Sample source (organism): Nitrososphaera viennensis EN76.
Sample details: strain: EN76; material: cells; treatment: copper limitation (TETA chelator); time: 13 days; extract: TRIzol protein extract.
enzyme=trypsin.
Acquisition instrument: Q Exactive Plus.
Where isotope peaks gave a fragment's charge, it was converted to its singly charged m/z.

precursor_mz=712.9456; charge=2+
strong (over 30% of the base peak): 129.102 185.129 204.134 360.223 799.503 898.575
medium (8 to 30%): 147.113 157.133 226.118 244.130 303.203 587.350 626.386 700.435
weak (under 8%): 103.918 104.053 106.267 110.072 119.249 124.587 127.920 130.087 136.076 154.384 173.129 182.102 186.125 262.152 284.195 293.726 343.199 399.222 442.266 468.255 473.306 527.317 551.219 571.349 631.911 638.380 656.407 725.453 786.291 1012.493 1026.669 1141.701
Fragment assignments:
ion	m/z
y1-18	129.102
y1-17	130.087
y1	147.113
a2	157.133
b2	185.129
y2-18	186.125
y2	204.134
DK internal	244.130
b3	284.195
y3	303.203
y4-17	343.199
y4	360.223
b4	399.222
VDKV internal	442.266
y5	473.306
b5	527.317
y11^2	571.349
y6	587.350
b6	626.386
y13^2	656.407
y7	700.435
b7	725.453
y8	799.503
y9	898.575
y10	1026.669
y11	1141.701
First choice: IAVDKVVINIGVGK
ID confidence: 99%
Chemical formula: C65H117N17O18
Calculated mass: 1423.8762 Da
Intensity explained: 88%
Backbone bonds with an ion: 13 of 13
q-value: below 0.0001
From protein: Large ribosomal subunit protein uL5 (rpl5p, A0A060HM94)
Species: Nitrososphaera viennensis
Residues the ladder does not order: none